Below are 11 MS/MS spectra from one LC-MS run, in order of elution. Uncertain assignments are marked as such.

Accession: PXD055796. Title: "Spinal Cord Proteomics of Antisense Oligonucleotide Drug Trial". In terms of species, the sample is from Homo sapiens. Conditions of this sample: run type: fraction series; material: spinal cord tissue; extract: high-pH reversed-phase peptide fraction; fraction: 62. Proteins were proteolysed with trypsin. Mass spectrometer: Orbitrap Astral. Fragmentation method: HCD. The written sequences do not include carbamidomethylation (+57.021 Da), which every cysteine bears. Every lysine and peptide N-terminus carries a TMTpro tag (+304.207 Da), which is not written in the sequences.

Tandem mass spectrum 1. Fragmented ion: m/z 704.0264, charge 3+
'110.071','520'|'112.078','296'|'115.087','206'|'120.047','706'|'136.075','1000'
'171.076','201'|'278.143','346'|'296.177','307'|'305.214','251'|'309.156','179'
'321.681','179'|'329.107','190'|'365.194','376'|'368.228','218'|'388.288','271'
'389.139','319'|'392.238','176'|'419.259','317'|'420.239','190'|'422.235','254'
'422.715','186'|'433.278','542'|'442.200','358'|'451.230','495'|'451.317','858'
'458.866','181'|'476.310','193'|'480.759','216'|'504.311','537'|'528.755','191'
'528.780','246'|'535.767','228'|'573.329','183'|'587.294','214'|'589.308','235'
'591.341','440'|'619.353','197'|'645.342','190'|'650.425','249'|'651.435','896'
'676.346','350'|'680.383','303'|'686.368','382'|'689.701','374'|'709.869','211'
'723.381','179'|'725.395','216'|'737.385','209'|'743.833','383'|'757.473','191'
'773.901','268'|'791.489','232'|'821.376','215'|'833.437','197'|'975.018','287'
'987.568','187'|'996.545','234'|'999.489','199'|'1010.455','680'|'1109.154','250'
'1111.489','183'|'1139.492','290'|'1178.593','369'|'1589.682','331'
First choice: QASCSGDEYRSLK with an M+1 precursor, good, 90%
PTMs: only the fixed ones
Bond coverage: 7 of 12
Protein match: Phosphoacetylglucosamine mutase (PGM3, O95394)
Position in protein: 197-209
Labelled peaks:
m/z 136.075: imm(Y)
m/z 305.214: whole tag
m/z 433.278: b1
m/z 451.317: y1
m/z 476.310: a2
m/z 504.311: b2
m/z 573.329: b3-H2O
m/z 591.341: b3
m/z 651.435: y3
m/z 821.376: b5-NH3
m/z 1010.455: b7
m/z 1139.492: b8

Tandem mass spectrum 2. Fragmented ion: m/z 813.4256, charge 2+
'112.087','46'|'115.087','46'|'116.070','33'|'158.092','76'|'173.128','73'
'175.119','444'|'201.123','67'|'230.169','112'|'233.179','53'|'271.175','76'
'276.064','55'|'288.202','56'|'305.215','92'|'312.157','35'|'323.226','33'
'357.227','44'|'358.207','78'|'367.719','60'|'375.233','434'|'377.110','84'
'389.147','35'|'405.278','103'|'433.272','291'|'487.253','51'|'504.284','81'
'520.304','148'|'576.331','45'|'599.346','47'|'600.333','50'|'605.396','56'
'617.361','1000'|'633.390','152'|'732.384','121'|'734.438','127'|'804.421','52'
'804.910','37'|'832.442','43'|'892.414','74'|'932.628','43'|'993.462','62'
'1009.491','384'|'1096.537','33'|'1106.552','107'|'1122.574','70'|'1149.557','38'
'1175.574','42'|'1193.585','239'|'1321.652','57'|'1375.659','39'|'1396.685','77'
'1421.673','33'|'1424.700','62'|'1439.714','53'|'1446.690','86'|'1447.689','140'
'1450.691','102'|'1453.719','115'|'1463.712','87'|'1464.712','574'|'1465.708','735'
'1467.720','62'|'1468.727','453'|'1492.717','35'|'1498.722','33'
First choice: QSLTCDLESLR, firm, 99%
PTMs: only the fixed ones
Bond coverage: 10 of 10
Protein match: Glial fibrillary acidic protein (GFAP, P14136)
Position in protein: 290-300
Labelled peaks:
m/z 112.087: imm(R-NH3)
m/z 158.092: y1-NH3
m/z 173.128: internal SL-CO
m/z 175.119: y1
m/z 201.123: internal SL
m/z 271.175: y2-NH3
m/z 276.064: internal CD
m/z 288.202: y2
m/z 305.215: whole tag
m/z 357.227: y3-H2O
m/z 358.207: y3-NH3
m/z 375.233: y3
m/z 377.110: internal TCD
m/z 389.147: internal CDL
m/z 405.278: a1
m/z 433.272: b1
m/z 487.253: y4-NH3
m/z 504.284: y4
m/z 520.304: b2
m/z 599.346: y5-H2O
m/z 600.333: y5-NH3
m/z 605.396: a3
m/z 617.361: y5
m/z 633.390: b3
m/z 732.384: y6
m/z 734.438: b4
m/z 804.421: precursor-H2O++
m/z 804.910: precursor-NH3++
m/z 892.414: y7
m/z 993.462: y8
m/z 1009.491: b6
m/z 1106.552: y9
m/z 1122.574: b7
m/z 1175.574: y10-H2O
m/z 1193.585: y10

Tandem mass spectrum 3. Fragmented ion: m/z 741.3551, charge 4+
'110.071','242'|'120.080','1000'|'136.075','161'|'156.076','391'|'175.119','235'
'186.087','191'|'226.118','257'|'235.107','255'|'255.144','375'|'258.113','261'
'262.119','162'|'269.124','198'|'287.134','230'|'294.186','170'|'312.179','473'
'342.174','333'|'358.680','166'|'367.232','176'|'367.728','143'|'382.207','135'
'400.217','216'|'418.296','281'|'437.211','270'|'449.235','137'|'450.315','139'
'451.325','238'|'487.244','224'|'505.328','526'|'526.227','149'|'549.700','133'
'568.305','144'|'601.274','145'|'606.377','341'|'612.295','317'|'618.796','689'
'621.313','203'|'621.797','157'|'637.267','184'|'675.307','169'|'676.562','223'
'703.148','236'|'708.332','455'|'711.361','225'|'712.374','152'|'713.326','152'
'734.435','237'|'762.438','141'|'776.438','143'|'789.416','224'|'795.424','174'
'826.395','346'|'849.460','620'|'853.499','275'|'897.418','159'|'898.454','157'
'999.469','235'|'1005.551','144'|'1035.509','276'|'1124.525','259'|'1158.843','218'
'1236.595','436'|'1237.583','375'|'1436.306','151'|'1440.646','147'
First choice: LSTQDFNMAADIDPQNADVYHHR, firm, 99%
PTMs: only the fixed ones
Bond coverage: 13 of 22
Protein match: Mitochondrial import receptor subunit TOM70 (TOMM70, O94826)
Position in protein: 385-407
Labelled peaks:
m/z 110.071: imm(H)
m/z 120.080: imm(F)
m/z 136.075: imm(Y)
m/z 175.119: y1
m/z 312.179: y2
m/z 418.296: b1
m/z 449.235: y3
m/z 505.328: b2
m/z 526.227: internal PQNAD
m/z 606.377: b3
m/z 612.295: y4
m/z 618.796: y10++
m/z 711.361: y5
m/z 734.435: b4
m/z 826.395: y6
m/z 849.460: b5
m/z 897.418: y7
m/z 1236.595: y10

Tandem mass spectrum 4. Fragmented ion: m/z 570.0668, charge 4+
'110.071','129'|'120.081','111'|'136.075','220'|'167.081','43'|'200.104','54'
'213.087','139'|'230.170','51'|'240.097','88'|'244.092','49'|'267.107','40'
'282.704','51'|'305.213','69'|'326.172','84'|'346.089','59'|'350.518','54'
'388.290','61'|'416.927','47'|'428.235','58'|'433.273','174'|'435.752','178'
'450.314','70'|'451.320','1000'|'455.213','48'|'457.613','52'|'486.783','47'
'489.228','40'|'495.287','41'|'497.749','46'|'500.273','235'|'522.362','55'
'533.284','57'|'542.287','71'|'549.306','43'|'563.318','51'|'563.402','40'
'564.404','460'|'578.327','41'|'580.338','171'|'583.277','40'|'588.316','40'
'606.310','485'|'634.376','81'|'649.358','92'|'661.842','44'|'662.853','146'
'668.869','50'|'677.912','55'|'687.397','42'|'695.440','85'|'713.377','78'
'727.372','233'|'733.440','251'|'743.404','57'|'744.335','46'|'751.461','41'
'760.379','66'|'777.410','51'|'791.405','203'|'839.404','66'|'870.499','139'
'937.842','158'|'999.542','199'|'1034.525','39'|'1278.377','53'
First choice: TEVVHEPDIEQMLK with an M+1 precursor, firm, 99%
PTMs: only the fixed ones
Bond coverage: 10 of 13
Protein match: Stonin-1 (STON1, Q9Y6Q2)
Position in protein: 364-377
Labelled peaks:
m/z 110.071: imm(H)
m/z 213.087: internal PD
m/z 267.107: internal HE
m/z 282.704: y2++
m/z 305.213: whole tag
m/z 326.172: internal PDI
m/z 435.752: b5++
m/z 451.320: y1
m/z 455.213: internal EPDI
m/z 500.273: b6++
m/z 564.404: y2
m/z 606.310: b8++
m/z 634.376: b3
m/z 662.853: b9++
m/z 695.440: y3
m/z 727.372: b10++
m/z 733.440: b4
m/z 791.405: b11++
m/z 870.499: b5
m/z 999.542: b6

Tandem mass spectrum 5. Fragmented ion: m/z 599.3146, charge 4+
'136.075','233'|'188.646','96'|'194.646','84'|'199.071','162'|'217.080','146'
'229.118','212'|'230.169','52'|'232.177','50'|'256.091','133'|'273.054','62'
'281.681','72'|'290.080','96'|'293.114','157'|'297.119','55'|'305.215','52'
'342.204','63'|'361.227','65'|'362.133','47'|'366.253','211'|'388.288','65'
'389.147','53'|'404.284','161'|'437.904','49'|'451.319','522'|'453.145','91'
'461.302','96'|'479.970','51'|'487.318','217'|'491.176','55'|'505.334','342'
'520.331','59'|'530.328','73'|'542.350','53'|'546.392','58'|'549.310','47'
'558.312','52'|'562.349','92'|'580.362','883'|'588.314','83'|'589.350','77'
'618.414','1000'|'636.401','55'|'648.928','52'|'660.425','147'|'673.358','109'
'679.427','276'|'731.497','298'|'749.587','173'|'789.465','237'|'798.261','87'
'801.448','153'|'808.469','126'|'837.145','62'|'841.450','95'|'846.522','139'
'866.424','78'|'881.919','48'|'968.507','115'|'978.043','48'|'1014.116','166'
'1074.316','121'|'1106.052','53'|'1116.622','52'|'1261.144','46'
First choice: VTLLDASEYECEVEK with an M+1 precursor, firm, 99%
PTMs: only the fixed ones
Bond coverage: 10 of 14
Protein match: Band 4.1-like protein 1 (EPB41L1, Q9H4G0)
Position in protein: 101-115
Labelled peaks:
m/z 136.075: imm(Y)
m/z 199.071: internal SE-H2O
m/z 217.080: internal SE
m/z 229.118: internal LD
m/z 281.681: y2-H2O++
m/z 290.080: internal EC
m/z 293.114: internal EY
m/z 305.215: whole tag
m/z 342.204: internal LLD
m/z 389.147: internal CEV
m/z 404.284: b1
m/z 451.319: y1
m/z 453.145: internal YEC
m/z 487.318: b2-H2O
m/z 505.334: b2
m/z 562.349: y2-H2O
m/z 580.362: y2
m/z 618.414: b3
m/z 679.427: y3
m/z 731.497: b4
m/z 808.469: y4
m/z 846.522: b5
m/z 968.507: y5

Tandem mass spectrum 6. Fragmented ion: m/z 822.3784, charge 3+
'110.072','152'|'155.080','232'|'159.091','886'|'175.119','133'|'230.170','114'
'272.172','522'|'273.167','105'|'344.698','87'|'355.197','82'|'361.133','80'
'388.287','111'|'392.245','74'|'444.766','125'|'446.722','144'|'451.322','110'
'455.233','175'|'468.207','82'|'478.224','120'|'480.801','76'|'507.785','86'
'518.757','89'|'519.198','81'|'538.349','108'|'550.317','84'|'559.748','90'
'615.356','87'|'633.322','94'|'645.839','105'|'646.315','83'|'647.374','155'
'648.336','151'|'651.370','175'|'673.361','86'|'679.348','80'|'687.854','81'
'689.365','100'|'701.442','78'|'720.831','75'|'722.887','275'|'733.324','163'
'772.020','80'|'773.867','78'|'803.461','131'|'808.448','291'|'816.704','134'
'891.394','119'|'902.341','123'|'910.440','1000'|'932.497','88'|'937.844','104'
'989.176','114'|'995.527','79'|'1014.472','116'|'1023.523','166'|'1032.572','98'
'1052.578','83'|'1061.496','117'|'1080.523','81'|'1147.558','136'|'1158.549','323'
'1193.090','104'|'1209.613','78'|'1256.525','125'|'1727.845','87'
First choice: SSATSGDIWPGLSAYDNS(+79.97)PR, good, 90%
PTMs: phosphorylation on S18
Bond coverage: 9 of 19
Protein match: Bcl-2-associated transcription factor 1 (BCLAF1, Q9NYF8)
Position in protein: 205-224
Labelled peaks:
m/z 155.080: internal PG
m/z 159.091: imm(W)
m/z 175.119: y1
m/z 272.172: y2
m/z 355.197: internal PGLS
m/z 361.133: internal TSGD
m/z 392.245: b1
m/z 455.233: y4-H3PO4
m/z 550.317: b3
m/z 651.370: b4
m/z 733.324: y6-H3PO4
m/z 816.704: precursor-NH3+++
m/z 891.394: y8-H3PO4
m/z 902.341: y7
m/z 910.440: b7
m/z 995.527: a8
m/z 1023.523: b8
m/z 1061.496: y10-H3PO4
m/z 1158.549: y11-H3PO4
m/z 1209.613: b9
m/z 1256.525: y11

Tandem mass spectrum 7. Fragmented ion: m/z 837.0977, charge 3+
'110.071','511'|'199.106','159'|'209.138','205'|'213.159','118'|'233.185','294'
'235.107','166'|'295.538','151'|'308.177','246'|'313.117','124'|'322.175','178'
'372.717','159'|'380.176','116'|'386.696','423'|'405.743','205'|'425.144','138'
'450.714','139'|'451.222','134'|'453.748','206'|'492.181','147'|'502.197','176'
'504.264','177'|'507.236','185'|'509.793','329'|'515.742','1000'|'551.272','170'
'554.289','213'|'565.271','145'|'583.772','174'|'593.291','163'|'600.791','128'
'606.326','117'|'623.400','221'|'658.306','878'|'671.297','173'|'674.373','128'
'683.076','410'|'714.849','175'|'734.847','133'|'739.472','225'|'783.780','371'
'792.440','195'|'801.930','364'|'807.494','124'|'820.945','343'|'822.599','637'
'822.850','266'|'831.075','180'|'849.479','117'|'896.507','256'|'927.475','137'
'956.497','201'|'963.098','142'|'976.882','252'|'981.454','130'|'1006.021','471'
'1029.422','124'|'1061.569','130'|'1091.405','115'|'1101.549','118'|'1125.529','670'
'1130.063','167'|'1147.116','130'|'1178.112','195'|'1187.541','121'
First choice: SNHEEEVADLLAQIQASHIT, speculative, 35%
Labelled peaks:
m/z 110.071: imm(H)
m/z 322.175: b3++
m/z 386.696: b4++
m/z 451.222: b5++
m/z 515.742: b6++
m/z 565.271: b7++
m/z 600.791: b8++
m/z 658.306: b9++
m/z 714.849: b10++
m/z 927.475: b14++
m/z 1130.063: b18-H2O++

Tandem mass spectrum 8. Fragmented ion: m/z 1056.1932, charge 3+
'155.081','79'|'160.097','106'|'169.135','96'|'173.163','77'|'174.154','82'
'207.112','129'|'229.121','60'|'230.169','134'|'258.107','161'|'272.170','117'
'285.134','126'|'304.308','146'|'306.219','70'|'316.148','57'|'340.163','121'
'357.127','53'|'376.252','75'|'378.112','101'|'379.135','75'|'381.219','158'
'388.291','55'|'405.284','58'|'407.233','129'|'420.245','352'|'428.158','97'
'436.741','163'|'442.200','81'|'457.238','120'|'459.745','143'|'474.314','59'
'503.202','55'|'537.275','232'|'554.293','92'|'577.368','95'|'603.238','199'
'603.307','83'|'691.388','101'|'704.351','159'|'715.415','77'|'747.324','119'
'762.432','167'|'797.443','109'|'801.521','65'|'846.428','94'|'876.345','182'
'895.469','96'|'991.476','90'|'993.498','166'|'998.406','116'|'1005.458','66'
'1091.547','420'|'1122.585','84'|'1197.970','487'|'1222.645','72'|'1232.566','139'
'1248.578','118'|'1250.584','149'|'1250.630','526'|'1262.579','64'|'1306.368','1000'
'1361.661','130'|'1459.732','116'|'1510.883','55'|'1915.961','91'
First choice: AVTDACSLQPDIDLLPFGDQTEIGER with an M+2 precursor, good, 90%
PTMs: only the fixed ones
Bond coverage: 9 of 25
Protein match: ATP-binding cassette sub-family C member 9 (ABCC9, O60706)
Position in protein: 783-808
Labelled peaks:
m/z 229.121: y4-NH3++
m/z 376.252: b1
m/z 457.238: y4-NH3
m/z 603.307: y5
m/z 691.388: b4
m/z 704.351: y6
m/z 762.432: b5
m/z 991.476: b7-H2O
m/z 1122.585: b8
m/z 1248.578: y11
m/z 1250.630: b9
m/z 1361.661: y12

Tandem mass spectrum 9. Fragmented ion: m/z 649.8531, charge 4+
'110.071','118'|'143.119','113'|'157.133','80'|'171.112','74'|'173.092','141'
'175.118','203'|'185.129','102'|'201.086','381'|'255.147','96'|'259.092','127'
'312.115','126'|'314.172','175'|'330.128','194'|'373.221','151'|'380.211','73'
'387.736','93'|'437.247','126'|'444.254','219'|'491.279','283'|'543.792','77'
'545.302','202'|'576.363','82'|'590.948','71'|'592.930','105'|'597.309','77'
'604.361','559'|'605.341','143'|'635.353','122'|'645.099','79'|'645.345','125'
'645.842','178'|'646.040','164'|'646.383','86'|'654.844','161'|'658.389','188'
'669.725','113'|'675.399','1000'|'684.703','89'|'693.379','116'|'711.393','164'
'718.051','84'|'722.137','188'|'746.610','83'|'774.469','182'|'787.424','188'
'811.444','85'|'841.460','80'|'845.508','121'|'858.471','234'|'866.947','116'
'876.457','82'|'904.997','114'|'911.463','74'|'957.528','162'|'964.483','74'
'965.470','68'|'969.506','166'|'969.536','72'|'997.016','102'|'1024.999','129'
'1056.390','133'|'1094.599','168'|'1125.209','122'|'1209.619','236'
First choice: EGLAVAEEALVDHVAELTATPR with an M+1 precursor, firm, 99%
PTMs: only the fixed ones
Bond coverage: 18 of 21
Protein match: Unconventional myosin-Ig (MYO1G, B0I1T2)
Position in protein: 298-319
Labelled peaks:
m/z 110.071: imm(H)
m/z 143.119: internal GL-CO
m/z 157.133: internal LA-CO
m/z 171.112: internal GL
m/z 173.092: internal TA
m/z 175.118: y1
m/z 185.129: internal LA
m/z 201.086: internal AE
m/z 255.147: y2-NH3
m/z 259.092: internal EE
m/z 314.172: internal EAL
m/z 330.128: internal AEE
m/z 373.221: y3
m/z 444.254: y4
m/z 491.279: b2
m/z 545.302: y5
m/z 576.363: a3
m/z 604.361: b3
m/z 645.099: precursor-H2O++++
m/z 645.345: precursor-NH3++++
m/z 645.842: y12-H2O++
m/z 654.844: y12++
m/z 658.389: y6
m/z 675.399: b4
m/z 711.393: y13++
m/z 774.469: b5
m/z 787.424: y7
m/z 811.444: y15++
m/z 845.508: b6
m/z 858.471: y8
m/z 866.947: y16-H2O++
m/z 904.997: b15++
m/z 911.463: y17++
m/z 957.528: y9
m/z 969.506: b16++
m/z 1094.599: y10
m/z 1209.619: y11

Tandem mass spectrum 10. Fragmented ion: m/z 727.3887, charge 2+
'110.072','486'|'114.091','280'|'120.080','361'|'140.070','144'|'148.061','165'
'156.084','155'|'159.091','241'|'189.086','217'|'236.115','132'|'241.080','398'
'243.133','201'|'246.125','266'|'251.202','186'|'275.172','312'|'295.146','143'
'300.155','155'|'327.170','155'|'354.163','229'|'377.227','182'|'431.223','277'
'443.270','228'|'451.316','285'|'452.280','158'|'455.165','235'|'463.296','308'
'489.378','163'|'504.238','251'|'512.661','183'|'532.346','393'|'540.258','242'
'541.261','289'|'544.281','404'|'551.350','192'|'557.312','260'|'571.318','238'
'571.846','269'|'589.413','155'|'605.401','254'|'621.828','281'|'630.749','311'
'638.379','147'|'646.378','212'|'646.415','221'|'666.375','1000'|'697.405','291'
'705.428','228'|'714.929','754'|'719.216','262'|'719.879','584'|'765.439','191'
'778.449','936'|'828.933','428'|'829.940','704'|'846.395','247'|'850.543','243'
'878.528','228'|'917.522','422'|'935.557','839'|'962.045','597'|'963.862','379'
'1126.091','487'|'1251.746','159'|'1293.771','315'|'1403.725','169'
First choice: FVDVLGLEEE, firm, 99%
PTMs: only the fixed ones
Bond coverage: 7 of 9
Protein match: Ubiquitin carboxyl-terminal hydrolase isozyme L1 (UCHL1, P09936)
Position in protein: 28-37
Labelled peaks:
m/z 120.080: imm(F)
m/z 148.061: y1
m/z 452.280: b1
m/z 551.350: b2
m/z 638.379: a3
m/z 666.375: b3
m/z 765.439: b4
m/z 878.528: b5
m/z 935.557: b6

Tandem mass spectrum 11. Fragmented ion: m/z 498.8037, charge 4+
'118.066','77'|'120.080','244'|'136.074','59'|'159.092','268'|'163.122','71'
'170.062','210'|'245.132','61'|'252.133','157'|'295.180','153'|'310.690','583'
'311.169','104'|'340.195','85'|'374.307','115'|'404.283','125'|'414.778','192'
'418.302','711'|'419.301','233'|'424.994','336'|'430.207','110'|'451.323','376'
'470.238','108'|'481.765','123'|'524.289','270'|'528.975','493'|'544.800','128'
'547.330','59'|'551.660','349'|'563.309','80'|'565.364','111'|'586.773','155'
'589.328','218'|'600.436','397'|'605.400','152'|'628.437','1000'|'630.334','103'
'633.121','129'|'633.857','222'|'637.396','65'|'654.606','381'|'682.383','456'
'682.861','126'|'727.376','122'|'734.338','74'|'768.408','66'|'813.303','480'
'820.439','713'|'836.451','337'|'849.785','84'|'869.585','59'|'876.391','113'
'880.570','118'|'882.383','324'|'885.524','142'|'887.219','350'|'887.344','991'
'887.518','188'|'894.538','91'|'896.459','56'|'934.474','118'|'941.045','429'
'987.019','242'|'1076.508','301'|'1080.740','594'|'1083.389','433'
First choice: LPLPPGAFSGLWK with an M+1 precursor, firm, 99%
PTMs: only the fixed ones
Bond coverage: 6 of 12
Protein match: Acyl-CoA synthetase short-chain family member 3, mitochondrial (ACSS3, Q9H6R3)
Position in protein: 506-518
Labelled peaks:
m/z 120.080: imm(F)
m/z 159.092: imm(W)
m/z 252.133: internal PPG
m/z 310.690: y2-NH3++
m/z 418.302: b1
m/z 451.323: y1
m/z 470.238: internal PPGAF
m/z 600.436: a3
m/z 628.437: b3
m/z 633.857: y9++
m/z 637.396: y2
m/z 682.383: y10++
m/z 894.538: y5